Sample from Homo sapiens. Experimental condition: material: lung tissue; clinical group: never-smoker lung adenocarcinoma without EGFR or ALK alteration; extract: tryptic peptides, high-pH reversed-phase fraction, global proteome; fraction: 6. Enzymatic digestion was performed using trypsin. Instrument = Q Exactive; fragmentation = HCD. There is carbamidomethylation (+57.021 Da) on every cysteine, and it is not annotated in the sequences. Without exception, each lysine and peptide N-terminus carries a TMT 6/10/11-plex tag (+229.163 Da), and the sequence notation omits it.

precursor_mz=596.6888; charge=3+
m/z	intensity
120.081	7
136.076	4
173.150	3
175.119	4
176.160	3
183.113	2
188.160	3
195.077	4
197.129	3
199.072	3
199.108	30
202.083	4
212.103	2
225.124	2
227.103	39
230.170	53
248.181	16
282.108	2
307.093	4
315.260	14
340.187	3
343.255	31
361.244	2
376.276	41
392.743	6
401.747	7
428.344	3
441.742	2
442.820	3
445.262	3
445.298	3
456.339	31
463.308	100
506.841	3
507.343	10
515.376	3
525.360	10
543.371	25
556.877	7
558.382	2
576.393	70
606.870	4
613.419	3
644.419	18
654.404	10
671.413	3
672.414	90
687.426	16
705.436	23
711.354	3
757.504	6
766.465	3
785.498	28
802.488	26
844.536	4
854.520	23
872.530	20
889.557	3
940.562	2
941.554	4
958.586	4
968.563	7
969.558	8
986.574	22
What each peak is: 376.28 is y1 +K; 463.31 is y2 +S; 576.39 is y3 +I; 705.44 is y4 +E; 802.49 is y5 +P; 401.75 is y5++; 343.26 is b1 +L; 456.34 is b2 +L; 543.37 is b3 +S; 672.41 is b4 +E; 785.50 is b5 +L; 872.53 is b6 +S; 986.57 is b7 +N; 445.30 is y2-H2O; 558.38 is y3-H2O; 687.43 is y4-H2O; 392.74 is y5-H2O++; 525.36 is b3-H2O; 654.40 is b4-H2O; 854.52 is b6-H2O; 968.56 is b7-H2O; 315.26 is a1; 428.34 is a2; 515.38 is a3; 644.42 is a4; 757.50 is a5; 844.54 is a6; 199.11 is int PE-CO; 202.08 is int SN; 212.10 is int NP; 227.10 is int PE; 340.19 is int PEI; 230.17 is cleaved tag; 969.56 is b7-H2O isotope
Putative peptide: LLSELSNPEISK (99%)
Modified residues: only the fixed ones | Calculated mass: 1787.0446 Da | Error: -0.0 ppm | Cleavages seen: 11 of 11 | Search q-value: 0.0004 | From protein: DmX-like protein 1 (DMXL1, Q9Y485) | Taxon: Homo sapiens